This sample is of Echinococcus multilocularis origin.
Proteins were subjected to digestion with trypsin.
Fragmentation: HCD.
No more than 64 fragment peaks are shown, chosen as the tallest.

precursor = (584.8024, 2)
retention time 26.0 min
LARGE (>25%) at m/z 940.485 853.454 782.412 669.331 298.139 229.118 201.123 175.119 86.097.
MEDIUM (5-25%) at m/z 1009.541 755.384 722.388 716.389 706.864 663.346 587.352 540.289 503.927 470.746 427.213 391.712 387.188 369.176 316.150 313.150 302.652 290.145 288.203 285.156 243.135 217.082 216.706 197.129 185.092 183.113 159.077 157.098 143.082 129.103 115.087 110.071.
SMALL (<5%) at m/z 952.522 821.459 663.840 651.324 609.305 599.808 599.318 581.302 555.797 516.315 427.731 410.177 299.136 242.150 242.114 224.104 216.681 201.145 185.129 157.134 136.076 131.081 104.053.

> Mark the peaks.
  175.119 y1
  290.145 y2
  540.289 y4
  669.331 y5
  782.412 y6
  391.712 y6^2
  853.454 y7
  940.485 y8
  470.746 y8^2
  229.118 b2
  316.150 b3
  387.188 b4
  410.177 y3-NH3
  651.324 y5-H2O
  298.139 b3-H2O
  369.176 b4-H2O
  201.123 a2
  131.081 int SA-CO
  157.134 int AL-CO
  159.077 int SA
  185.129 int AL
  243.135 int LE
  86.097 imm(L/I)
  110.071 imm(H)

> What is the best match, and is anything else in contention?
DLSALEIHDR, 99%
Further peaks fit a co-eluting peptide: AAVPSGASTGVHEAVELR, charge 3, m/z 584.31; its peaks: b2 143.082, b3 242.150, y2 288.203, y4 516.315, y5 587.352, y6 716.389, y8 952.522, y9 1009.541